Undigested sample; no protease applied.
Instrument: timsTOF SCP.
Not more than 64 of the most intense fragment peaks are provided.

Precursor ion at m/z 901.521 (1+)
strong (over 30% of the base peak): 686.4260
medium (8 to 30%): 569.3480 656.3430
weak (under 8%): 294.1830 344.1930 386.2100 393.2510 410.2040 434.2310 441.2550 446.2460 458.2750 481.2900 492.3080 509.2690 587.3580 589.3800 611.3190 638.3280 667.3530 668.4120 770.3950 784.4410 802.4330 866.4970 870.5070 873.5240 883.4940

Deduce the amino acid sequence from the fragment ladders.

The 1+ precursor ion, m/z 901.521, has neutral mass 900.514 Da.

y series, C-terminal end first, starting from the mass of water plus a proton (19.018):
y? 393.2510: +374.2332 = residues not identified by this step
y? 589.3800: +196.1290 = a gap that fits P + V (order open)
y? 686.4260: +97.0460 = P
Last y ion to MH+: 215.09 = a gap that fits N + T, or Q + S (order open)

b series, N-terminal residue first, counted from a proton (1.007):
b? 410.2040: +409.1967 = residues not identified by this step
b? 509.2690: +99.0650 = V
b? 656.3430: +147.0740 = F
b? 784.4410: +128.0980 = K
Step from the last b ion to MH+ less water: 99.07 = V

Between the cleavages of b 410.2040 and y 589.3800, by the precursor mass: 97.06 = P

Result: {215.09}PPVFKV, incomplete where a mass is shown.

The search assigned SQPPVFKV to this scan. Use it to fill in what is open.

The gap of 215.09 is SQ, calculated 215.091.
Its calculated mass is 900.507 Da, and the precursor gives 900.514.

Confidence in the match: 0.99
Fragment assignments: 686.4260 y6 | 569.3480 internal-PPVFK | 656.3430 b6 | 441.2550 internal-PPVF | 294.1830 internal-PPV | 509.2690 b5 | 638.3280 b6-H2O | 784.4410 b7 | 883.4940 precursor-H2O | 393.2510 y3 | 589.3800 y5 | 410.2040 b4 | 344.1930 internal-PVF